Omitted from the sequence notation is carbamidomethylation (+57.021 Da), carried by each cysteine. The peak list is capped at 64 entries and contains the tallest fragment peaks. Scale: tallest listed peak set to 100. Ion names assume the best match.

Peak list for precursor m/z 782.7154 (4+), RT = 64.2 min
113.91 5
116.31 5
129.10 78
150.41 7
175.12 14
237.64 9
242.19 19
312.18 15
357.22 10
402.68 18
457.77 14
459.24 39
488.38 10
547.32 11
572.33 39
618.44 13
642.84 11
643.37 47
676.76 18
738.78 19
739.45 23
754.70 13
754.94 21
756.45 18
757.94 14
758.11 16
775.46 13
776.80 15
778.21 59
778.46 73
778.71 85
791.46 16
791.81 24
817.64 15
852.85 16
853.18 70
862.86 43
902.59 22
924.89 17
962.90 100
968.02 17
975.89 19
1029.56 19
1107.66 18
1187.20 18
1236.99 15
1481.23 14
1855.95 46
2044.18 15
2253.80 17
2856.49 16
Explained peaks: y1+ +R 175.12 | y2+ +H 312.18 | y3+ +F 459.24 | y4+ +I 572.33 | y5+ +A 643.37 | y6+ +L 756.45 | y8++ +GT 457.77 | y9+ +D 1029.56 | y21+++ 758.11 | y27+++ 962.90 | b2+ +LK 242.19 | b3+ +D 357.22 | b19+++ 676.76 | b21++ +AD 1107.66 | b21+++ 738.78 | b23+++ +GT 791.46 | b25+++ +LA 852.85 | p-H2O++++ 778.21 | p-NH3++++ 778.46 | p-NH3++++ isotope 778.71
Peptide: LKDSVLSLVHVKGRVLVALADGTLAIFHR (90%)
PTMs: none
Elemental formula: C143H243N41O37
Error: -2.2 ppm
Share of listed intensity explained: 51%
Protein: C-Jun-amino-terminal kinase-interacting protein 3 (MAPK8IP3, Q9UPT6)
Location: 998-1026

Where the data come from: Origin (species): Homo sapiens. Digest: trypsin. MS2 fragmentation method: HCD.